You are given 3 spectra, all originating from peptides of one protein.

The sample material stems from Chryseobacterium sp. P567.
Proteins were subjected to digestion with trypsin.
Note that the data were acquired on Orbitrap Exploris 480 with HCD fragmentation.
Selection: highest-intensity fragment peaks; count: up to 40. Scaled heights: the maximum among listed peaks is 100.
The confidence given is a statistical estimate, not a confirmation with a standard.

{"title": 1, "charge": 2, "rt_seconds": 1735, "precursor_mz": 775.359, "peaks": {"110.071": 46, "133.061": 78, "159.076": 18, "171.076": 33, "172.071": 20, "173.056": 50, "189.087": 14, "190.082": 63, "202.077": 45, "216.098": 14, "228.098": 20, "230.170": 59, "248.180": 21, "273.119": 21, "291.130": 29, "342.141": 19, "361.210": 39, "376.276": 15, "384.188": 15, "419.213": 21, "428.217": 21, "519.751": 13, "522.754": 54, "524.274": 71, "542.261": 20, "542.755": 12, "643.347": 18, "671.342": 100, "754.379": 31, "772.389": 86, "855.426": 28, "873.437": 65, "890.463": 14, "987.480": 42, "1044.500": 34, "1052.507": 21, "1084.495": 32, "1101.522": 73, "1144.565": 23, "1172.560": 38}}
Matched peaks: {"y1+": 133.061, "y2+": 190.082, "y3+": 291.130, "b1+": 361.210, "b2+": 524.274, "b3+": 671.342, "b4+": 772.389, "b5+": 873.437, "b6+": 987.480, "b7+": 1044.500, "b8+": 1101.522, "b9+": 1172.560, "y2-H2O+": 172.071, "y2-NH3+": 173.056, "y3-H2O+": 273.119, "b4-H2O+": 754.379, "b5-H2O+": 855.426, "b8-NH3+": 1084.495, "a3+": 643.347, "a9+": 1144.565, "internal-AS": 159.076, "internal-ST-H2O": 171.076, "internal-ST": 189.087, "internal-TN": 216.098, "whole tag": 230.170}
Plausible peptides:
1. (+229.16)-MYFTTNGGASTGN, 99%

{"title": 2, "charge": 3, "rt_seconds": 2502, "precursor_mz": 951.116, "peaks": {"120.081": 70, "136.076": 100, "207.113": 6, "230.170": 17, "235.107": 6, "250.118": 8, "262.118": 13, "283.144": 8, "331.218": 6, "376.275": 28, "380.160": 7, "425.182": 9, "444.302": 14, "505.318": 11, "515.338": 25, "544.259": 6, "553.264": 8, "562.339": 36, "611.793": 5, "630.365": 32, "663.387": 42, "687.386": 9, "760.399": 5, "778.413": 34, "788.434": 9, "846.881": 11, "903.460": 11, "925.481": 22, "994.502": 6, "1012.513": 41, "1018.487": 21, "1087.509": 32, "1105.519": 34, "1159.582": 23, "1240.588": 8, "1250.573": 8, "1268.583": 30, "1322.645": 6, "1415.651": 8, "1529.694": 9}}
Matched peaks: {"y1+": 376.275, "y2+": 505.318, "y3+": 562.339, "y4+": 663.387, "y5+": 778.413, "y6+": 925.481, "y7+": 1012.513, "y8+": 1159.582, "y9+": 1322.645, "b1+": 331.218, "b2+": 444.302, "b3+": 515.338, "b4+": 630.365, "b5+": 687.386, "b6+": 788.434, "b7+": 903.460, "b8+": 1018.487, "b9+": 1105.519, "b10+": 1268.583, "b11+": 1415.651, "b12+": 1529.694, "y5-H2O+": 760.399, "y7-H2O+": 994.502, "b9-H2O+": 1087.509, "b10-H2O+": 1250.573, "a10+": 1240.588, "internal-FS-CO": 207.113, "internal-FS": 235.107, "internal-FN": 262.118, "internal-YFN": 425.182, "immonium F": 120.081, "immonium Y": 136.076, "whole tag": 230.170}
Plausible peptides:
1. (+229.16)-TIAN(+0.98)GTDDSYFNYFSFDTGEK(+229.16), 99%

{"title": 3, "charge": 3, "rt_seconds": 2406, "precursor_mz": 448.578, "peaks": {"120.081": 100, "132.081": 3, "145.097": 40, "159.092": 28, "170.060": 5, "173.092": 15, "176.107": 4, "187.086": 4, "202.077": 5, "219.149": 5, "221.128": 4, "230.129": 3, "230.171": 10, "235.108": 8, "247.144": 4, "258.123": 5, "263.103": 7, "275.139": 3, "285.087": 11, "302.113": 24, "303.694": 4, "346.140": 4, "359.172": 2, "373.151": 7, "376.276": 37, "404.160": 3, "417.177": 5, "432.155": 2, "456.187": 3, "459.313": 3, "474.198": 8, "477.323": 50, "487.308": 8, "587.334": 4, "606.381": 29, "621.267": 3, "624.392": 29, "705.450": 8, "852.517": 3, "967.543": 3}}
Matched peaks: {"y1+": 376.276, "y2+": 477.323, "y3+": 624.392, "b2+": 173.092, "b3+": 359.172, "b4+": 474.198, "b5+": 621.267, "y2-H2O+": 459.313, "y3-H2O+": 606.381, "y3-H2O++": 303.694, "y4-H2O+": 705.450, "y5-H2O+": 852.517, "y6-H2O+": 967.543, "b4-H2O+": 456.187, "a2+": 145.097, "internal-FV-CO": 219.149, "internal-AW-CO": 230.129, "internal-DF-CO": 235.108, "internal-FV": 247.144, "internal-AW": 258.123, "internal-DF": 263.103, "internal-WD": 302.113, "internal-AWD": 373.151, "immonium F": 120.081, "immonium W": 159.092, "whole tag": 230.171}
Plausible peptides:
1. TAWDFVFTK(+229.16), 99%

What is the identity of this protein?
T9SS type A sorting domain-containing protein (EU348_08870, A0A411DLN1, Chryseobacterium indologenes).

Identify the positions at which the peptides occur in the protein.
TIANGTDDSYFNYFSFDTGEK (196-216), TAWDFVFTK (225-233), MYFTTNGGASTGN (312-324).

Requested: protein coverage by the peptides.
10% of the protein: 43 of 430 residues.